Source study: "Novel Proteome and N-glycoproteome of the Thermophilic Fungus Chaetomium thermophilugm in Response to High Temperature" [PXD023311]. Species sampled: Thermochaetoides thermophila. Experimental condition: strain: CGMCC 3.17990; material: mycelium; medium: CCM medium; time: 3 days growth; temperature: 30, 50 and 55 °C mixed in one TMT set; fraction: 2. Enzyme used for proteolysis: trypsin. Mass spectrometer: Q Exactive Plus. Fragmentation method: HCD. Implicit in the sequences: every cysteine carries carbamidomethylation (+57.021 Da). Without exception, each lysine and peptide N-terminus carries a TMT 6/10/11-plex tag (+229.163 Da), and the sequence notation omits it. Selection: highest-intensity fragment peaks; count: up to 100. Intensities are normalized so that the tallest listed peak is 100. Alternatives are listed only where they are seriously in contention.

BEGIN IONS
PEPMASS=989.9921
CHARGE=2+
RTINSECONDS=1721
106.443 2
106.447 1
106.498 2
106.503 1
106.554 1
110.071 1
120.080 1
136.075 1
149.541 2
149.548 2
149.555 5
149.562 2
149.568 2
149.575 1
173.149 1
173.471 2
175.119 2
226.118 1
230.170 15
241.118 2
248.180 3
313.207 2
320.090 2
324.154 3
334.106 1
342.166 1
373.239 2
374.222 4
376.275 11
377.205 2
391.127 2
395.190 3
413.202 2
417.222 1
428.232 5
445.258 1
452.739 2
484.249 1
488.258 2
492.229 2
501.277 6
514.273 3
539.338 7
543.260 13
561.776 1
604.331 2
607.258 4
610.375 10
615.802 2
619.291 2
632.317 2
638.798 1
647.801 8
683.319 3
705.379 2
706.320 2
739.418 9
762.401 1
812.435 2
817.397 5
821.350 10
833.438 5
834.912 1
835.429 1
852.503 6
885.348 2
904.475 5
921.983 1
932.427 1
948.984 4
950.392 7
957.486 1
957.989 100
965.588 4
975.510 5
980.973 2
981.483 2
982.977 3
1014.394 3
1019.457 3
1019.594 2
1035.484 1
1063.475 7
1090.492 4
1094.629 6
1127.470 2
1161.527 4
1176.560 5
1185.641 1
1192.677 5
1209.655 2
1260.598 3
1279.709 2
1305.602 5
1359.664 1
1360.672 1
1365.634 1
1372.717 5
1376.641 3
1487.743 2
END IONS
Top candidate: M(+15.99)DDYDELIEAYK
Probability correct: 0.99
PTMs: oxidation on M1 | Formula: C82[13C]8H137N15[15N]2O30S | Calculated monoisotopic mass: 1977.9647 Da | Mass error: +2.5 ppm | Share of listed intensity explained: 61% | Protein's organism: Chaetomium thermophilum | Precursor neutral mass: 1977.970 Da
Assigned peaks:
y1: 376.275
y2: 539.338
y3: 610.375
y4: 739.418
y5: 852.503
y6: 965.588
y7: 1094.629
y8: 1209.655
y9: 1372.717
y10: 1487.743
b1: 377.205
b2: 492.229
b3: 607.258
b5: 885.348
b6: 1014.394
b7: 1127.470
b2-CH4SO: 428.232
b3-CH4SO: 543.260
b4-CH4SO: 706.320
b5-CH4SO: 821.350
b6-CH4SO: 950.392
b7-CH4SO: 1063.475
b8-CH4SO: 1176.560
b9-CH4SO: 1305.602
b10-CH4SO: 1376.641
precursor-CH4SO^2: 957.989
precursor-H2O^2: 980.973
precursor-NH3^2: 981.483
imm Y: 136.075
cleaved tag: 230.170